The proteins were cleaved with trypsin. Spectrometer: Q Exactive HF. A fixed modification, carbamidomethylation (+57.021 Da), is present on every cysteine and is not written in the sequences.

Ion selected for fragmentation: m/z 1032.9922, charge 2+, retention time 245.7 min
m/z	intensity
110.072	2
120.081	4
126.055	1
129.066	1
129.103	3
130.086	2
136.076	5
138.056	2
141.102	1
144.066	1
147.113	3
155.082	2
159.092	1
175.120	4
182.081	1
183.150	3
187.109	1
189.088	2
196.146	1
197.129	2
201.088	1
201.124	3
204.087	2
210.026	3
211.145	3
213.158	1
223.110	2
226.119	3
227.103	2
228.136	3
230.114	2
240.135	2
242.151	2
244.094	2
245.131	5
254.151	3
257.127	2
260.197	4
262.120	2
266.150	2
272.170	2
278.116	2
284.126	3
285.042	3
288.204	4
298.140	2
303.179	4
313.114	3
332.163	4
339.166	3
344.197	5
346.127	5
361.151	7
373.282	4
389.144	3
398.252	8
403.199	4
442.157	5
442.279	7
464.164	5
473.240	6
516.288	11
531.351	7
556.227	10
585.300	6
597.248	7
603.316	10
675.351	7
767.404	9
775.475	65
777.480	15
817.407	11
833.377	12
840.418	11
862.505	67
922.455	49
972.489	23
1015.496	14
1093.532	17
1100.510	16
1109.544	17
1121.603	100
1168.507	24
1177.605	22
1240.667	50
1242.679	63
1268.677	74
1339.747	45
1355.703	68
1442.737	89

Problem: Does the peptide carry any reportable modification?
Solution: No.

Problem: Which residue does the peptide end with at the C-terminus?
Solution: It is lysine (K).

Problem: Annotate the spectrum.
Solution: y1 = 147.113 | y2 = 260.197 | y3 = 373.282 | y5 = 531.351 | y7 = 775.475 | y8 = 862.505 | y10 = 1121.603 | y11 = 1268.677 | y12 = 1355.703 | y13 = 1442.737 | b3 = 346.127 | y1-H2O = 129.103 | y1-NH3 = 130.086 | b5-H2O = 442.157 | a2 = 189.088 | internal VS = 187.109 | internal EGG = 244.094 | internal PF = 245.131 | internal GGY = 278.116 | internal SPF = 332.163 | internal PFSA = 403.199 | imm F = 120.081 | imm Y = 136.076

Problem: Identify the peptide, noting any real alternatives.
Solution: SEEGGYSSFCVSPFSALIK
Posterior probability: 0.90
Alternative assignments: none in contention

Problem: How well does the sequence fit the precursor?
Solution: Taking 1032.9828 as the calculated m/z, the error equals +9.1 ppm.

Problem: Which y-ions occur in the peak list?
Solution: y1, y2, y3, y5, y7, y8, y10, y11, y12 and y13.

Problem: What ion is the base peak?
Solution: The m/z 1121.603 peak is y10, meaning the last 10 residues (CVSPFSALIK), charge 1+.